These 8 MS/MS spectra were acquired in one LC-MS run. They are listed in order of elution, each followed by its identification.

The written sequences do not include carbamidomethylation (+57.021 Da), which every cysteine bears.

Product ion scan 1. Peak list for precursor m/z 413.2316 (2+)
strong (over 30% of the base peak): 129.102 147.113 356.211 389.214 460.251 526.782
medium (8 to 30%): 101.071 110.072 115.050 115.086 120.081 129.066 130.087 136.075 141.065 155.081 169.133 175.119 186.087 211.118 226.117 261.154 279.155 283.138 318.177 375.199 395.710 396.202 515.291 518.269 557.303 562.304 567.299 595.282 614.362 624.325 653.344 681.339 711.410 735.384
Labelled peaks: [(147.113, "y1 +K"), (515.291, "y4 +DRP"), (614.362, "y5 +V"), (711.410, "y6 +P"), (356.211, "y6^2"), (129.102, "y1-H2O"), (130.087, "y1-NH3"), (283.138, "b5-NH3^2")]
Proposed sequence: NPVDRPK (confidence 99%)
Molecular formula: C35H60N12O11; Measured neutral mass: 824.449 Da; Order not shown by the fragments: D4-P6
Probable co-eluting peptide: GGAARPNGPAAGNK/3 at m/z 413.22, with b2 115.050, b3 186.087, y2 261.154, y3 318.177, y4 389.214, y5 460.251, y6 557.303, b8 681.339

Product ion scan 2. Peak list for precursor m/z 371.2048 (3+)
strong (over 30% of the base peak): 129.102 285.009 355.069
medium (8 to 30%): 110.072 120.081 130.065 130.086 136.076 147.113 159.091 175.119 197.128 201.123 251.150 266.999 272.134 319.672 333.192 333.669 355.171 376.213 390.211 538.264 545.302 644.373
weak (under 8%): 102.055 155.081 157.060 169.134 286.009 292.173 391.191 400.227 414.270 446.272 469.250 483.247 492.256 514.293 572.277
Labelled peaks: [(147.113, "y1 +K"), (333.192, "y2 +W"), (446.272, "y3 +L"), (292.173, "y4^2 +H"), (272.134, "b2 +RD"), (400.227, "b3 +K"), (333.669, "b5^2 +EH"), (390.211, "b6^2 +L"), (483.247, "b7^2 +W"), (129.102, "y1-H2O"), (130.086, "y1-NH3"), (469.250, "y7-H2O^2"), (102.055, "immonium E"), (110.072, "immonium H"), (159.091, "immonium W")]
Proposed sequence: RDKEHLWK (confidence 99%)
Molecular formula: C50H78N16O13; Measured neutral mass: 1110.593 Da; Order not shown by the fragments: R1-D2

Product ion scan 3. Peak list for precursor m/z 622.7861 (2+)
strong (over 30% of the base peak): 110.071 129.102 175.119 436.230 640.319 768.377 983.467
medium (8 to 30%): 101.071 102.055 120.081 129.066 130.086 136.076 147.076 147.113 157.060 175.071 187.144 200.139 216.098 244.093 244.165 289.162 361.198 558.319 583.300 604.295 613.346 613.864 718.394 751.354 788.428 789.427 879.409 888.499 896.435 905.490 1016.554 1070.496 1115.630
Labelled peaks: [(175.119, "y1 +R"), (289.162, "y2 +N"), (436.230, "y3 +F"), (583.300, "y4 +F"), (640.319, "y5 +G"), (768.377, "y6 +Q"), (896.435, "y7 +Q"), (983.467, "y8 +S"), (1070.496, "y9 +S"), (175.071, "b2 +SS"), (751.354, "y6-NH3"), (879.409, "y7-NH3"), (157.060, "b2-H2O"), (244.093, "b3-H2O"), (147.076, "a2"), (216.098, "internal SQ"), (101.071, "immonium Q"), (120.081, "immonium F")]
Proposed sequence: SSSSQQGFFNR (confidence 99%)
Molecular formula: C52H77N17O19; Measured neutral mass: 1243.558 Da; Order not shown by the fragments: none

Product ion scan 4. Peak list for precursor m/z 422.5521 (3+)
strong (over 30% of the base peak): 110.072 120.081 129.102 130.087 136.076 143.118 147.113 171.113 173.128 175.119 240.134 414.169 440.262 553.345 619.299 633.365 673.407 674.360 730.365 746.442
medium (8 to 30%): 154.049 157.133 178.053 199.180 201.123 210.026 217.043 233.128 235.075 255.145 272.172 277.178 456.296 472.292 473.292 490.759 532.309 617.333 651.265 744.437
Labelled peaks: [(147.113, "y1 +K"), (532.309, "y5"), (633.365, "y6 +T"), (746.442, "y7 +L"), (490.759, "y9^2 +SM[Oxidation]"), (129.102, "y1-H2O"), (130.087, "y1-NH3")]
Proposed sequence: DGISM[Oxidation]LTADAKK (confidence 90%)
Molecular formula: C52H92N14O20S; Measured neutral mass: 1264.634 Da; Order not shown by the fragments: D1-I3, S4-M5, A8-K11

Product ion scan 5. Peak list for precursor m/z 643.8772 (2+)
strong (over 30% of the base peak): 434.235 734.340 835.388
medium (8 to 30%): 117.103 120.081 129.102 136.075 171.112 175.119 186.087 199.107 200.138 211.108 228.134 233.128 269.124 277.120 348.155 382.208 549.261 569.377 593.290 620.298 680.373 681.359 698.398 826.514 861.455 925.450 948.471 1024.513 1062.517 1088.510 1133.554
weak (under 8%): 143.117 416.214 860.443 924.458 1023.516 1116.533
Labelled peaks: [(175.119, "y1 +R"), (569.377, "y5"), (826.514, "y7 +KE"), (277.120, "b2 +FE"), (348.155, "b3 +A"), (120.081, "immonium F")]
Proposed sequence: FEALKEPLAIR (confidence 90%)
Molecular formula: C60H99N15O16; Measured neutral mass: 1285.740 Da; Order not shown by the fragments: F1-E2, K5-E6, P7-I10
Probable co-eluting peptide: VQNATLAVANITNADSATR/3 at m/z 644.01, with b2 228.134, y4 434.235, y5 549.261, y6 620.298, y7 734.340, y8 835.388, y9 948.471, y10 1062.517, y11 1133.554

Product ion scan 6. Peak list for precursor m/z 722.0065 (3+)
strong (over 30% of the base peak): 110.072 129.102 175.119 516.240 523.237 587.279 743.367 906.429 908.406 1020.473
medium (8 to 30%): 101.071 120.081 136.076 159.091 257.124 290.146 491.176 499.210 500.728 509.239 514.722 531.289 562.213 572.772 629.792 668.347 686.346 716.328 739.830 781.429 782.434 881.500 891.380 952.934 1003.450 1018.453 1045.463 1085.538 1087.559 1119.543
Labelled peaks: [(175.119, "y1 +R"), (290.146, "y2 +D"), (516.240, "y4 +PE"), (587.279, "y5 +A"), (686.346, "y6 +V"), (743.367, "y7 +G"), (906.429, "y8 +Y"), (1020.473, "y9 +N"), (1119.543, "y10 +V"), (952.934, "y16^2"), (1018.453, "y17^2 +M"), (908.406, "b7"), (1045.463, "b8 +H"), (523.237, "b8^2"), (572.772, "b9^2 +V"), (629.792, "b10^2 +N"), (739.830, "b12^2 +YG"), (499.210, "y4-NH3"), (1003.450, "y9-NH3"), (891.380, "b7-NH3"), (514.722, "b8-NH3^2"), (716.328, "p-NH3^3"), (110.072, "immonium H"), (120.081, "immonium F"), (136.076, "immonium Y"), (159.091, "immonium W")]
Proposed sequence: KMNSWFNHVNYGVAPEDR (confidence 99%)
Molecular formula: C96H138N28O28S; Measured neutral mass: 2162.998 Da; Order not shown by the fragments: N3-N7, P15-E16

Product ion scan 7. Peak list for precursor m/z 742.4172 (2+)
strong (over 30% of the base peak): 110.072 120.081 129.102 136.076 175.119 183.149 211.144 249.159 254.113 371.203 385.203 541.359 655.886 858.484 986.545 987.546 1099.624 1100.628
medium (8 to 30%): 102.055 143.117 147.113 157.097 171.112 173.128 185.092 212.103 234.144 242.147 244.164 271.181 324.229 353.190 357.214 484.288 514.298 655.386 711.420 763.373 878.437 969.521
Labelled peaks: [(147.113, "y1 +K"), (234.144, "y2 +S"), (371.203, "y3 +H"), (484.288, "y4 +L"), (711.420, "y6 +NL"), (858.484, "y7 +F"), (986.545, "y8 +Q"), (1099.624, "y9 +I"), (655.386, "y11^2 +PL"), (385.203, "b4"), (129.102, "y1-H2O"), (353.190, "y3-H2O"), (969.521, "y8-NH3"), (254.113, "b3-H2O"), (357.214, "a4"), (324.229, "internal PLI"), (110.072, "immonium H"), (120.081, "immonium F"), (987.546, "y8 13C"), (1100.628, "y9 13C")]
Proposed sequence: SSPLIQFNLLHSK (confidence 99%)
Molecular formula: C68H110N18O19; Measured neutral mass: 1482.820 Da; Order not shown by the fragments: P3-L4, N8-L9

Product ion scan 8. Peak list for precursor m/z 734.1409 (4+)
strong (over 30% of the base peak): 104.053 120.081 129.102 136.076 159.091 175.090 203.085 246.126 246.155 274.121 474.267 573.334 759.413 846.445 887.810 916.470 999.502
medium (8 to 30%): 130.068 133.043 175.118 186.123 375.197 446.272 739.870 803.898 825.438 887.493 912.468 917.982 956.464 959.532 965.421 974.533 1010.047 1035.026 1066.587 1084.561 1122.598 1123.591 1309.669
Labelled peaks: [(175.118, "y1 +R"), (916.470, "y8"), (1084.561, "y10 +PA"), (1309.669, "y12 +PQ"), (825.438, "y15^2 +PDK"), (917.982, "y17^2 +GK"), (974.533, "y18^2 +L"), (1010.047, "y19^2 +A"), (1066.587, "y20^2 +L"), (274.121, "b2 +CL"), (1122.598, "b21^2"), (133.043, "a1"), (246.126, "a2")]
Proposed sequence: CLSVENVLALGKPDKPQPAPESVLESR (confidence 90%)
Molecular formula: C127H213N35O42S; Measured neutral mass: 2932.534 Da; Order not shown by the fragments: C1-L2, S3-V7, G11-K12, P13-K15, P16-Q17, P18-A19, P20-E21, S22-S26
Probable co-eluting peptide: MASSSGEGKELYLSWVVEAR/3 at m/z 733.70, with b2 203.085, y2 246.155, y3 375.197, y4 474.267, y5 573.334, y6 759.413, y7 846.445, y8 959.532

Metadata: Sample origin: Mus musculus. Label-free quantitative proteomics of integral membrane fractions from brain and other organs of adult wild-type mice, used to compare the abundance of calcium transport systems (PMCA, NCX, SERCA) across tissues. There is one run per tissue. Recorded for this sample: genotype: wild type; material: lung; extract: integral membrane fraction (carbonate-extracted); time: adult. The peptides result from digestion with trypsin.